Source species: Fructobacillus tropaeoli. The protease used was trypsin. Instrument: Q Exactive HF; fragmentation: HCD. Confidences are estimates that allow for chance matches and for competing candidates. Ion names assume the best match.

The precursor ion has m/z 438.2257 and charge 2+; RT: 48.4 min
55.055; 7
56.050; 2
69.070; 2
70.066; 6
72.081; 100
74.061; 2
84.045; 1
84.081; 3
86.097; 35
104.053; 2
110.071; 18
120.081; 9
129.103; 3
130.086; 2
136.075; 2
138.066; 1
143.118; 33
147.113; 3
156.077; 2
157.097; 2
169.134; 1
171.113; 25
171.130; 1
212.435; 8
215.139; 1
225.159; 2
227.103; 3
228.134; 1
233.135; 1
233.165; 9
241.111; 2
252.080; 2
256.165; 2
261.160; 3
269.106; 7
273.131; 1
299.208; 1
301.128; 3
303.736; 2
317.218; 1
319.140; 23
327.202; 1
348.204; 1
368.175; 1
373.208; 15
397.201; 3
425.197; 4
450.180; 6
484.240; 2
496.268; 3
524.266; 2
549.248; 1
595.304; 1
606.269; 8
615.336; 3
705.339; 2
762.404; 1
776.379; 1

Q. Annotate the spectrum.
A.
m/z 319.140: y2 +HY
m/z 450.180: y3 +M
m/z 549.248: y4 +V
m/z 606.269: y5 +G
m/z 705.339: y6 +V
m/z 776.379: y7 +A
m/z 171.113: b2 +VA
m/z 327.202: b4 +VG
m/z 301.128: y2-H2O
m/z 143.118: a2
m/z 299.208: a4
m/z 129.103: int. VG-CO
m/z 157.097: int. VG
m/z 228.134: int. AVG
m/z 241.111: int. MH-CO
m/z 256.165: int. VGV
m/z 269.106: int. MH
m/z 368.175: int. VMH
m/z 425.197: int. GVMH
m/z 72.081: V immonium
m/z 104.053: M immonium
m/z 110.071: H immonium
m/z 136.075: Y immonium

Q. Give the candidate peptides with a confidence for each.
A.
1) VAVGVMHY	99%

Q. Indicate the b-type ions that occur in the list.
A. b2 and b4.